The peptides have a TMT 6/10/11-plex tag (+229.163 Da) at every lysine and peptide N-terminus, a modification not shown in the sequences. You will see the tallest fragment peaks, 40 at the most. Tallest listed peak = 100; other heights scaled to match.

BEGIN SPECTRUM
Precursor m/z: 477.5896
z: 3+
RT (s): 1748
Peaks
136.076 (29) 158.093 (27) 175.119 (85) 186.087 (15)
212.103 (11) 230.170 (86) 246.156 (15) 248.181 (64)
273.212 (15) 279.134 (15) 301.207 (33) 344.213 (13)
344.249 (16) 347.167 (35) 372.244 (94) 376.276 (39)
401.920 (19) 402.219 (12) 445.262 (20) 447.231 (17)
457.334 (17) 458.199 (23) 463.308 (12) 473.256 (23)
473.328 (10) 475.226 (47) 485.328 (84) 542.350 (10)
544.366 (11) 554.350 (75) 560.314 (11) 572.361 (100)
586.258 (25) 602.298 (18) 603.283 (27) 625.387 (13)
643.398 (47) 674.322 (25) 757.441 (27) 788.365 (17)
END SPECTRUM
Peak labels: y1-17 at 158.09; y1 at 175.12; internal AN at 186.09; whole tag at 230.17; a1 at 273.21; b1 at 301.21; a2 at 344.25; y3 at 347.17; b2 at 372.24; a3 at 457.33; y4-17 at 458.20; y4 at 475.23; b3 at 485.33; a4 at 544.37; b4-18 at 554.35; b4 at 572.36; y5-17 at 586.26; y5 at 603.28; b5-18 at 625.39; b5 at 643.40; y6 at 674.32; b6 at 757.44; y7 at 788.37
Top candidate: AALSANAQQGDR 99%
Elemental formula: C55[13C]4H100N19[15N]O21
Cleavages seen: 10 of 11
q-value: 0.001
Protein: Man(5)GlcNAc(2)-PP-dolichol translocation protein RFT1 (CG3149, Q9Y123)
Location: 68-79
Observed mass: 1429.747 Da

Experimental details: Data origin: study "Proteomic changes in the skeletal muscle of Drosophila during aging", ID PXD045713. This sample is of Drosophila melanogaster origin. Proteins were subjected to digestion with trypsin. The fragmentation method was HCD, and the measurements were made on Orbitrap Fusion.